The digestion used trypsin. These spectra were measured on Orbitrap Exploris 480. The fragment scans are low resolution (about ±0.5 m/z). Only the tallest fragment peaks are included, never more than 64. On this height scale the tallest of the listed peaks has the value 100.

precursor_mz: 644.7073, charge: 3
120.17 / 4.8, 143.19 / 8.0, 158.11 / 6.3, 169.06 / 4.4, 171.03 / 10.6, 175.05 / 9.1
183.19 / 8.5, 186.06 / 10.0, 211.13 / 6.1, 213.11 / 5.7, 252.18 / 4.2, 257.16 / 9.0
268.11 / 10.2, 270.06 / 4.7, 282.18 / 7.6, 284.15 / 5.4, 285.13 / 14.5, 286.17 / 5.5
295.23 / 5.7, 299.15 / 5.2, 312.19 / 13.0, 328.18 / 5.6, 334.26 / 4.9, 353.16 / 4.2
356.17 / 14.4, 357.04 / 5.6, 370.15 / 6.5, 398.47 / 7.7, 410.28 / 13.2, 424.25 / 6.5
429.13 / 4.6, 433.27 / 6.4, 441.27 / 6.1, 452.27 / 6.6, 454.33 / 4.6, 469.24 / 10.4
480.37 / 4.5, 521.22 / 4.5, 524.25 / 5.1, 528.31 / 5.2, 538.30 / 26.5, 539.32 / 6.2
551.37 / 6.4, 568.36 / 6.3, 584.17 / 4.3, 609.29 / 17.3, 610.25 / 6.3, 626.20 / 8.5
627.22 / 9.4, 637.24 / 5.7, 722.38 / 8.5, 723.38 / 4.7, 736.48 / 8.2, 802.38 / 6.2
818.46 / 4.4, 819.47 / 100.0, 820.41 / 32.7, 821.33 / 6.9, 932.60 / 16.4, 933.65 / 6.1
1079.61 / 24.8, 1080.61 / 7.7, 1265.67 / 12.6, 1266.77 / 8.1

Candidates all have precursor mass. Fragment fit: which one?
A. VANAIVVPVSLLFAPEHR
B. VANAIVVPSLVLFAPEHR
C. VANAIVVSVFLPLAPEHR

Candidate C, VANAIVVSVFLPLAPEHR.

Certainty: near certain, 99%
Assignments:
- y1, 175.05
- y2, 312.19
- y4, 538.30
- y5, 609.29
- y6, 722.38
- y7, 819.47
- y7²⁺, 410.28
- y8, 932.60
- y9, 1079.61
- y11, 1265.67
- b2, 171.03
- b3, 285.13
- b4, 356.17
- b5, 469.24
- b6, 568.36
- y1-NH3, 158.11
- y2-NH3, 295.23
- y3-NH3, 424.25
- y4-NH3, 521.22
- b3-NH3, 268.11
- b5-NH3, 452.27
- b6-NH3, 551.37
- b8-H2O, 736.48
- a3, 257.16
- a4, 328.18
- a2 or b3²⁺, 143.19
- imm(F), 120.17
- y4+i, 539.32
- y5+i, 610.25
- y7+i, 820.41
- y8+i, 933.65
- y9+i, 1080.61
- y11+i, 1266.77